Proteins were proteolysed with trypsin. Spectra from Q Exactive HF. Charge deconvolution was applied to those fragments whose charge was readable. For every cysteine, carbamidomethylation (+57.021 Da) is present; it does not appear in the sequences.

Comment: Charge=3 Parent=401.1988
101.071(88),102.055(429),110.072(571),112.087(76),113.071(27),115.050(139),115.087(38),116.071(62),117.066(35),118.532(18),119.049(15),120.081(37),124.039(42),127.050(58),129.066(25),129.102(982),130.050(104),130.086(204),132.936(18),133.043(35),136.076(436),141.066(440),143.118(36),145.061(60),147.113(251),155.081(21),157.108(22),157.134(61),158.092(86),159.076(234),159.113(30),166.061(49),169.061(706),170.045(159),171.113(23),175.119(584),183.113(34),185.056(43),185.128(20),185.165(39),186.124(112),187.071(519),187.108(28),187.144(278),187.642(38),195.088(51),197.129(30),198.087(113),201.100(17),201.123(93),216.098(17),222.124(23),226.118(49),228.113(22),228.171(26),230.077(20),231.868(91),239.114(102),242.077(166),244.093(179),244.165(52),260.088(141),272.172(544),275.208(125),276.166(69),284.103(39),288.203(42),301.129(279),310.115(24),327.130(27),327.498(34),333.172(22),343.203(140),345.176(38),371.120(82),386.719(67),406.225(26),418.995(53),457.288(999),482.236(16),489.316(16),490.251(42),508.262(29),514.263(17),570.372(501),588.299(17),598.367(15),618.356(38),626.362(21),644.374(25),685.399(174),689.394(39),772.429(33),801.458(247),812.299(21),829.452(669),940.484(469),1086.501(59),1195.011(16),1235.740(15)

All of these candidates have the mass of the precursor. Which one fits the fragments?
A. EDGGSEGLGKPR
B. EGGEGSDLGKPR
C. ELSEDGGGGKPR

Candidate B. Compare the matched b and y ions: 4 for A, 12 for B and 3 for C.

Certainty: 0.99
Matched peaks: 102.055 -> a1 | 112.087 -> Imm-R-17 | 115.050 -> GG internal | 117.066 -> GS-28 internal | 127.050 -> GS-18 internal | 143.118 -> LG-28 internal | 145.061 -> GS internal | 157.108 -> y1-18 | 158.092 -> y1-17 | 159.076 -> a2 | 169.061 -> b2-18 | 171.113 -> LG internal | 175.119 -> y1 | 186.124 -> GK internal | 187.071 -> b2 | 216.098 -> a3 | 242.077 -> GSD-18 internal | 244.093 -> b3 | 260.088 -> GSD internal | 272.172 -> y2 | 343.203 -> y6^2+ | 386.719 -> y7^2+ | 406.225 -> y8-18^2+ | 457.288 -> y4 | 508.262 -> y10^2+ | 570.372 -> y5 | 685.399 -> y6 | 772.429 -> y7 | 829.452 -> y8 | 940.484 -> y9-18